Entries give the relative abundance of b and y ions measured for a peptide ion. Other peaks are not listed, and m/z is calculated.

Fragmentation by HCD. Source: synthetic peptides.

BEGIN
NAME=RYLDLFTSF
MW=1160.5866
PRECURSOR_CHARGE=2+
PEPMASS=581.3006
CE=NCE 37
  166.086[63] [y1]
  253.118[44] [y2]
  320.172[3] [b2]
  354.166[2] [y3]
  433.256[5] [b3]
  455.245[3] [b7^2]
  548.283[100] [b4]
  661.367[70] [b5]
  808.435[31] [b6]
  909.483[7] [b7]
  996.515[4] [b8]
END

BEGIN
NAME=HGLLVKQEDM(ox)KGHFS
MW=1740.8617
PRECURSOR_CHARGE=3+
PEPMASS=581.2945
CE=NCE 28
  195.088[25] [b2]
  253.118[38] [y2]
  308.172[12] [b3]
  421.256[12] [b4]
  453.264[12] [b8^2]
  510.777[38] [b9^2]
  520.324[25] [b5]
  575.294[100] [y5]
  717.856[12] [y12^2]
  722.329[12] [y6]
  745.383[38] [b13^2]
  774.398[25] [y13^2]
  802.909[50] [y14^2]
END

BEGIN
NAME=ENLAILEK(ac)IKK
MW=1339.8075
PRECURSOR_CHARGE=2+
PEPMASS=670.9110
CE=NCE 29
  147.113[30] [y1]
  244.093[59] [b2]
  275.208[12] [y2]
  357.177[37] [b3]
  388.292[8] [y3]
  428.214[31] [b4]
  457.308[9] [y7^2]
  492.826[13] [y8^2]
  541.298[13] [b5]
  549.368[29] [y9^2]
  558.397[10] [y4]
  606.390[12] [y10^2]
  654.382[3] [b6]
  687.440[34] [y5]
  800.524[100] [y6]
  913.608[83] [y7]
  953.530[7] [b8]
  984.645[74] [y8]
  1097.729[16] [y9]
END

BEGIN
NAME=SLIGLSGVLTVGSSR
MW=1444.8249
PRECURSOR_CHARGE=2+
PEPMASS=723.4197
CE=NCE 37
  175.119[10] [y1]
  201.123[42] [b2]
  262.151[3] [y2]
  314.207[6] [b3]
  349.183[3] [y3]
  371.229[19] [b4]
  406.204[16] [y4]
  484.313[2] [b5]
  505.273[11] [y5]
  606.321[25] [y6]
  628.366[2] [b7]
  719.405[44] [y7]
  818.473[13] [y8]
  875.495[53] [y9]
  962.527[100] [y10]
  1075.611[18] [y11]
  1132.632[68] [y12]
  1245.716[10] [y13]
END

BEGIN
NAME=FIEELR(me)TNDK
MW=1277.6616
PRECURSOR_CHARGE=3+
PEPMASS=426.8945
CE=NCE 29
  147.113[13] [y1]
  261.160[6] [b2]
  262.140[7] [y2]
  376.183[2] [y3]
  380.719[15] [y6^2]
  445.241[13] [y7^2]
  477.230[5] [y4]
  509.762[100] [y8^2]
  566.304[50] [y9^2]
  632.329[2] [b5]
  647.347[5] [y5]
  760.431[11] [y6]
  889.474[12] [y7]
  1018.516[8] [y8]
END

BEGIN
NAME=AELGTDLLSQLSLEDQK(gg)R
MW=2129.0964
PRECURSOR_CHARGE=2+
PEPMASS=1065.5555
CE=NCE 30
  175.119[16] [y1]
  201.087[17] [b2]
  314.171[8] [b3]
  417.257[9] [y2]
  545.315[36] [y3]
  587.267[20] [b6]
  660.342[22] [y4]
  700.351[31] [b7]
  789.385[30] [y5]
  813.435[13] [b8]
  900.467[8] [b9]
  902.469[19] [y6]
  908.974[6] [y15^2]
  965.516[11] [y16^2]
  989.501[90] [y7]
  1028.526[8] [b10]
  1102.585[55] [y8]
  1141.610[12] [b11]
  1230.644[31] [y9]
  1317.676[100] [y10]
  1430.760[35] [y11]
  1543.844[11] [y12]
  1658.871[8] [y13]
END

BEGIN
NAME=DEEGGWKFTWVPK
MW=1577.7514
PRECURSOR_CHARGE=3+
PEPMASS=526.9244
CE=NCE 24
  147.113[5] [y1]
  244.166[34] [y2]
  245.077[38] [b2]
  343.234[5] [y3]
  374.119[5] [b3]
  401.672[1] [b7^2]
  453.266[3] [y7^2]
  529.313[7] [y4]
  546.305[2] [y8^2]
  574.816[5] [y9^2]
  603.327[56] [y10^2]
  630.361[7] [y5]
  667.848[100] [y11^2]
  674.242[1] [b6]
  732.370[5] [y12^2]
  777.429[7] [y6]
  905.524[3] [y7]
  1050.453[1] [b9]
END